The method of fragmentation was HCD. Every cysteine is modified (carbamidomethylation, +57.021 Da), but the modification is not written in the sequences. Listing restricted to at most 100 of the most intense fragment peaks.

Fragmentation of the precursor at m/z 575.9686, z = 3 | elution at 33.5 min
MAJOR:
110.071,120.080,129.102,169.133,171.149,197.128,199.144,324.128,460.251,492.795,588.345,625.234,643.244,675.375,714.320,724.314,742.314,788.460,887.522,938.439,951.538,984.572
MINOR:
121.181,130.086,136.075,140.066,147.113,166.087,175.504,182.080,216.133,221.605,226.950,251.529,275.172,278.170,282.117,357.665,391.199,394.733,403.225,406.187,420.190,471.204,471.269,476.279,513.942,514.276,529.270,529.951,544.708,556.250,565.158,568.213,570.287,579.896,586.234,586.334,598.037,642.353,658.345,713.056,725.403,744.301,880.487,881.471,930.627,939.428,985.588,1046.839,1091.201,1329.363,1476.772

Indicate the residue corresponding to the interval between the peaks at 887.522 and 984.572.
Gap: 97.050 | Match: proline (P) | Residue mass: 97.053

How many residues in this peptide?
The peptide has 16 residues.

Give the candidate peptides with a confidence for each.
EGHFDGVPVISKGQQK - 99%

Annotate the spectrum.
110.07: imm(H) | 120.08: imm(F) | 129.10: y1-H2O | 130.09: y1-NH3 | 147.11: y1 | 169.13: internal-VP-CO | 197.13: internal-VP | 216.13: internal-SK | 275.17: y2 | 324.13: b3 | 394.73: y7++ | 403.23: y3 | 420.19: b8++ | 460.25: y4 | 471.20: b4 | 492.80: y9++ | 568.21: b5-H2O | 570.29: prec-NH3+++ | 586.23: b5 | 588.35: y5 | 625.23: b6-H2O | 643.24: b6 | 658.35: y6-NH3 | 675.38: y6 | 714.32: a7 | 724.31: b7-H2O | 742.31: b7 | 788.46: y7 | 887.52: y8 | 938.44: b9 | 984.57: y9

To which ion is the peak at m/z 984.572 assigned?
You are looking at y9 at m/z 984.572, which corresponds to the last 9 residues (PVISKGQQK), charge 1+.